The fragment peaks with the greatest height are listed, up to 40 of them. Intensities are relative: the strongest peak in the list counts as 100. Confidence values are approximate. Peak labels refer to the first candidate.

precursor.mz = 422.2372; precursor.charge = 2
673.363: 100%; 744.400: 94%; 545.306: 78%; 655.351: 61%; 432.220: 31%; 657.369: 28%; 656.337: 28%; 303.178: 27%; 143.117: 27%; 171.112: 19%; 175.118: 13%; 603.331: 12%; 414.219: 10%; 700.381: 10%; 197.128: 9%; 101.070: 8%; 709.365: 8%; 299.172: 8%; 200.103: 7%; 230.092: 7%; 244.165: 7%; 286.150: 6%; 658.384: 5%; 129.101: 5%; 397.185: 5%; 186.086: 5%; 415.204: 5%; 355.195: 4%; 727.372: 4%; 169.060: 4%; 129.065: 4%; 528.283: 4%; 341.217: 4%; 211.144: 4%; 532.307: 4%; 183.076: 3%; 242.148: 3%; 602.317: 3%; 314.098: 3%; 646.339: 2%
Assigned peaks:
673.363,y5
744.400,y6
545.306,y4
655.351,y5-18
432.220,y3
656.337,y5-17
303.178,y2
143.117,a2
171.112,b2
175.118,y1
101.070,immonium Q
299.172,b3
200.103,int(AQ)
286.150,y2-17
727.372,y6-17
528.283,y4-17
242.148,int(QL)
Candidate peptides:
#1 VAQLEQR, 99%
Calculated monoisotopic mass: 842.4610 Da; Share of listed intensity explained: 78%; Bonds covered: 6 of 6; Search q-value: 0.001; From protein: CIN85 and CD2AP related, isoform J (cindr, A0A0B4KI34); Organism: Drosophila melanogaster

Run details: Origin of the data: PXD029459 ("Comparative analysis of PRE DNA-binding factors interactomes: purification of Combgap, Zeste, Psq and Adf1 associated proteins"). The sample comes from Drosophila melanogaster. Proteins were proteolysed with trypsin. Acquired on Orbitrap Fusion Lumos.